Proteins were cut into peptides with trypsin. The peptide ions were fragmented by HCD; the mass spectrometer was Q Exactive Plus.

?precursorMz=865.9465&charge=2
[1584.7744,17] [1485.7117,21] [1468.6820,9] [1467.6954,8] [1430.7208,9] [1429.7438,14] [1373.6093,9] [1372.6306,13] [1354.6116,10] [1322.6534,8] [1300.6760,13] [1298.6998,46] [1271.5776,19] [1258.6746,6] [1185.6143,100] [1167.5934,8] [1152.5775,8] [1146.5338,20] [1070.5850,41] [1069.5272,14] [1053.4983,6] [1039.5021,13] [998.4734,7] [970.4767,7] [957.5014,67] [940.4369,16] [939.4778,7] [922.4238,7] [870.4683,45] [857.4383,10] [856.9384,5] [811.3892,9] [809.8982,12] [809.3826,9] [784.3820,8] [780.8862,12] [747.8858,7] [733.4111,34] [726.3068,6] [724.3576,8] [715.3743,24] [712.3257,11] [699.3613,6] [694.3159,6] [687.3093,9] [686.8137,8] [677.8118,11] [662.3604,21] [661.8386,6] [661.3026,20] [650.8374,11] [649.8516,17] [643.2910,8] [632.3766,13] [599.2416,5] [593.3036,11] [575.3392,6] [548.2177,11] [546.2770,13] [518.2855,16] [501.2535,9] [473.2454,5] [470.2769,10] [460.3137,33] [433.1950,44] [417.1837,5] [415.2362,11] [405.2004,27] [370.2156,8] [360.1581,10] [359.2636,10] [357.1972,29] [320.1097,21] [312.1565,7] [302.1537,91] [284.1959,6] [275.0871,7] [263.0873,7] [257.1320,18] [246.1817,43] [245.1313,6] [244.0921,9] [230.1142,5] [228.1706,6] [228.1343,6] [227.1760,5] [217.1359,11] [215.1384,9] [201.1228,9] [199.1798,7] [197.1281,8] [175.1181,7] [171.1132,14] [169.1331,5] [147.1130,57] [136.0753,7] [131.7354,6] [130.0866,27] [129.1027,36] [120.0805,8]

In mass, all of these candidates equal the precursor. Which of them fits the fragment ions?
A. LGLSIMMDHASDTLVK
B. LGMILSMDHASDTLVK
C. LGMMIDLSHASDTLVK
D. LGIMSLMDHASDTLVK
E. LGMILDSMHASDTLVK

Pick C, LGMMIDLSHASDTLVK.

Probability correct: 99%
What each peak is: 129.10: y1-H2O+ | 130.09: y1-NH3+ | 147.11: y1+ | 171.11: b2+ | 197.13: internal-TL-H2O | 201.12: internal-LS | 215.14: internal-TL | 217.14: internal-MI-CO | 228.17: y2-H2O+ | 245.13: internal-MI | 246.18: y2+ | 263.09: internal-MM | 302.15: b3+ | 320.11: internal-GMM | 359.26: y3+ | 360.16: internal-MID | 405.20: a4+ | 433.20: b4+ | 460.31: y4+ | 473.25: internal-MIDL | 518.29: a5+ | 546.28: b5+ | 575.34: y5+ | 593.30: y11++ | 643.29: b6-H2O+ | 649.85: y12++ | 661.30: b6+ | 677.81: b13-H2O++ | 686.81: b13++ | 687.31: b13++ 13C | 715.37: y13++ | 733.41: y7+ | 780.89: y14++ | 856.94: precursor-H2O++ | 857.44: precursor-NH3++ | 870.47: y8+ | 939.48: y9-H2O+ | 957.50: y9+ | 998.47: b9+ | 1069.53: b10+ | 1070.59: y10+ | 1167.59: y11-H2O+ | 1185.61: y11+ | 1271.58: b12+ | 1298.70: y12+ | 1354.61: b13-H2O+ | 1372.63: b13+ | 1429.74: y13+ | 1467.70: b14-H2O+ | 1485.71: b14+ | 1584.77: b15+